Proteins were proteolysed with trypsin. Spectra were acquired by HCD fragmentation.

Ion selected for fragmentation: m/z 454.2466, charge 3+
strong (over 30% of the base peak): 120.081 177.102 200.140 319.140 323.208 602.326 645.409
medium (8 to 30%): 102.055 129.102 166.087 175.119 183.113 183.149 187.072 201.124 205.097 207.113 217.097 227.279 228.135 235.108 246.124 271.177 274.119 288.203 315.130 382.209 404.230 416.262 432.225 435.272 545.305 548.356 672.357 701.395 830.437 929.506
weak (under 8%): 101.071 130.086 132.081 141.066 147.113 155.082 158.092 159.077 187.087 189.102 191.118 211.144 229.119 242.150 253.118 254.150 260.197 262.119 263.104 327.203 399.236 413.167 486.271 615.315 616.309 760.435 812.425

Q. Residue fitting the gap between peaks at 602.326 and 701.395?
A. That is a gap of 99.069, so it matches valine (V) (residue mass 99.068).

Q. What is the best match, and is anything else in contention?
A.
- GFNIVEVGEQIR	99%

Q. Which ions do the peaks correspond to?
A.
immonium Q 101.071
immonium E 102.055
immonium F 120.081
y1-NH3 158.092
internal-GE-CO 159.077
y1 175.119
a2 177.102
internal-GE 187.072
b2-H2O 187.087
internal-NI-CO 200.140
internal-VE-CO 201.124
b2 205.097
internal-NI 228.135
internal-VE 229.119
internal-QI 242.150
internal-FN 262.119
y2-NH3 271.177
y2 288.203
internal-GEQ 315.130
b3 319.140
internal-NIV 327.203
y3-NH3 399.236
a4 404.230
y3 416.262
b4 432.225
y4 545.305
y5 602.326
y6 701.395
y7-H2O 812.425
y7 830.437
y8 929.506